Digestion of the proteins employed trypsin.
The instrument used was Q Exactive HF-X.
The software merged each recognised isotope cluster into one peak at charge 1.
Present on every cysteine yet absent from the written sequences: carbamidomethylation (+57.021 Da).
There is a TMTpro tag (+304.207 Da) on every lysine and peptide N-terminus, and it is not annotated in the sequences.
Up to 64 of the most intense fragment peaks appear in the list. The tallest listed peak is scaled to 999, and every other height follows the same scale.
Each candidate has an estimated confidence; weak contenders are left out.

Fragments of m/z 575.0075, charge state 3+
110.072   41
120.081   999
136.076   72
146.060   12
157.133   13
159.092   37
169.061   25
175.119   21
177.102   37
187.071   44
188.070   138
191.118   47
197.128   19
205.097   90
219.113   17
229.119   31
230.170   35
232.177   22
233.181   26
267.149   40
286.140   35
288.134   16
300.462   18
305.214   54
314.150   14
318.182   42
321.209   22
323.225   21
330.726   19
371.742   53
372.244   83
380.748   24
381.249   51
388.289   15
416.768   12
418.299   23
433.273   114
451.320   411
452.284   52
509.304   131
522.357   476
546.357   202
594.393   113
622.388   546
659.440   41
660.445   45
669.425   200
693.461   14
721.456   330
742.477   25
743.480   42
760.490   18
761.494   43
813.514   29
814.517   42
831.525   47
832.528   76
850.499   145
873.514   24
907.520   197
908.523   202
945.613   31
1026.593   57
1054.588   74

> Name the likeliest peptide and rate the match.
1. FGLVEGFFAK | 99%

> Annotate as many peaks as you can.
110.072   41 [n/a]
120.081   999 [imm(F)]
136.076   72 [n/a]
146.060   12 [n/a]
157.133   13 [n/a]
159.092   37 [n/a]
169.061   25 [int(EG-H2O)]
175.119   21 [n/a]
177.102   37 [int(GF-CO)]
187.071   44 [int(EG)]
188.070   138 [n/a]
191.118   47 [int(FA-CO)]
197.128   19 [n/a]
205.097   90 [int(GF)]
219.113   17 [int(FA)]
229.119   31 [int(VE)]
230.170   35 [n/a]
232.177   22 [n/a]
233.181   26 [n/a]
267.149   40 [n/a]
286.140   35 [int(VEG)]
288.134   16 [n/a]
300.462   18 [n/a]
305.214   54 [whole tag]
314.150   14 [n/a]
318.182   42 [n/a]
321.209   22 [n/a]
323.225   21 [n/a]
330.726   19 [n/a]
371.742   53 [n/a]
372.244   83 [n/a]
380.748   24 [n/a]
381.249   51 [n/a]
388.289   15 [n/a]
416.768   12 [n/a]
418.299   23 [n/a]
433.273   114 [n/a]
451.320   411 [y1]
452.284   52 [b1]
509.304   131 [b2]
522.357   476 [y2]
546.357   202 [n/a]
594.393   113 [a3]
622.388   546 [b3]
659.440   41 [n/a]
660.445   45 [n/a]
669.425   200 [y3]
693.461   14 [a4]
721.456   330 [b4]
742.477   25 [n/a]
743.480   42 [n/a]
760.490   18 [n/a]
761.494   43 [n/a]
813.514   29 [n/a]
814.517   42 [n/a]
831.525   47 [n/a]
832.528   76 [n/a]
850.499   145 [b5]
873.514   24 [y5]
907.520   197 [b6]
908.523   202 [b6 13C]
945.613   31 [n/a]
1026.593   57 [a7]
1054.588   74 [b7]